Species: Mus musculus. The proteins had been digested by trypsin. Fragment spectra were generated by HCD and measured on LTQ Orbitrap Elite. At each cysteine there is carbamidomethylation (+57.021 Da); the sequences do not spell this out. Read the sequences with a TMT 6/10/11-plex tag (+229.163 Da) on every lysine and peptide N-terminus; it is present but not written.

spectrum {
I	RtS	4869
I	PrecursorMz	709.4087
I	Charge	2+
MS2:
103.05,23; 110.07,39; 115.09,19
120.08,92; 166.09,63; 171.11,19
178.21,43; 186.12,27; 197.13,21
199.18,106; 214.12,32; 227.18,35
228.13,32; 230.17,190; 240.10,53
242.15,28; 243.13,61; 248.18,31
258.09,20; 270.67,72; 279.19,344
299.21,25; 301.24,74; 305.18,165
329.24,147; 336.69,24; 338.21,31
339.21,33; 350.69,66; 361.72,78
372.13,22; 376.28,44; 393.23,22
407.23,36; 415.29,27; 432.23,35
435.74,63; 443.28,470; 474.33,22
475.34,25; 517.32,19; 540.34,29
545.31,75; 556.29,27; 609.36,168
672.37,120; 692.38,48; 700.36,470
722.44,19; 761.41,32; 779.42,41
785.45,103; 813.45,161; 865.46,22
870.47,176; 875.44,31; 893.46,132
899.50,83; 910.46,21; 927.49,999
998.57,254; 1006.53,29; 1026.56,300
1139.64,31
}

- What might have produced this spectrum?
  VNPCIGGVILF
Chance of being right: 0.99

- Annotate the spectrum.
  immonium F = 120.08 | y1 = 166.09 | IG internal = 171.11 | IL-CO internal = 199.18 | GGV internal = 214.12 | IL internal = 227.18 | IGG internal = 228.13 | intact tag = 230.17 | PC internal = 258.09 | a1 = 301.24 | b1 = 329.24 | NPC internal = 372.13 | a2 = 415.29 | b2 = 443.28 | b3 = 540.34 | a4 = 672.37 | b4 = 700.36 | a5 = 785.45 | b5 = 813.45 | b6 = 870.47 | a7 = 899.50 | b7-NH3 = 910.46 | b7 = 927.49 | a8 = 998.57 | b8 = 1026.56 | b9 = 1139.64